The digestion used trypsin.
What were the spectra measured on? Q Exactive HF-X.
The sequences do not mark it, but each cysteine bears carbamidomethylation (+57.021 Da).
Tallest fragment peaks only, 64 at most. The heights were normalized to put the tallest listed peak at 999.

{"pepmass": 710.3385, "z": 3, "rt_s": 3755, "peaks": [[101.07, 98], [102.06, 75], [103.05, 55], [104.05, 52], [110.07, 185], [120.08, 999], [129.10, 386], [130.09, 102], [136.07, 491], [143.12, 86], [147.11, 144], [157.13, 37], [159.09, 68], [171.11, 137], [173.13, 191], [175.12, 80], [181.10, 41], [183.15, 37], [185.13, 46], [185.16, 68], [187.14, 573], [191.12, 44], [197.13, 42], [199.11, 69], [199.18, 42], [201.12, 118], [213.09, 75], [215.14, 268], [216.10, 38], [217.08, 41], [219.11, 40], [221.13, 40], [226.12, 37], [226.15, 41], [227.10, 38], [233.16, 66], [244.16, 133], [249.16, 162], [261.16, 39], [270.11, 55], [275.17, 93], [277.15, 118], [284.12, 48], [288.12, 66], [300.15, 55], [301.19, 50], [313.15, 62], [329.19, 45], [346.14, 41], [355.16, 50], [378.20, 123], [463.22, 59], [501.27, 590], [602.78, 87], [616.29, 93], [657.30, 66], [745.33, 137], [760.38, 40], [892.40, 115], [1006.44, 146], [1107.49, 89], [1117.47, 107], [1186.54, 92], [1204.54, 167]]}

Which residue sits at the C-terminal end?
K = lysine.

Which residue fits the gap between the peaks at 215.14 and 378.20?
Between the peaks lies a gap of 163.06, matching tyrosine (Y), for which the residue mass is 163.06.

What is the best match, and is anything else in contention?
TLYLADTFPTNFEDPEGAK, probability 99%

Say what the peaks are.
102.06  Imm-E
120.08  Imm-F
129.10  y1-H2O
130.09  y1-NH3
136.07  Imm-Y
147.11  y1
157.13  int LA-CO
171.11  int PT-CO
181.10  int PT-H2O
185.13  int LA
187.14  a2
197.13  b2-H2O
199.11  int PT
201.12  y2-NH3
213.09  int DP
215.14  b2
216.10  int TN
217.08  int DT
227.10  int PE
249.16  int LY-CO
270.11  int ADT-H2O
275.17  y3
277.15  int LY
284.12  int PEG
288.12  int ADT
300.15  int LAD
313.15  int PTN
355.16  int PEGA
378.20  b3
463.22  int YLAD
501.27  y5
602.78  y11^2
616.29  y6
745.33  y7
760.38  b7-H2O
892.40  y8
1006.44  y9
1107.49  y10
1186.54  y11-H2O
1204.54  y11

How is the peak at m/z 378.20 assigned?
m/z 378.20, ion b3, the first 3 residues (TLY), charge 1+.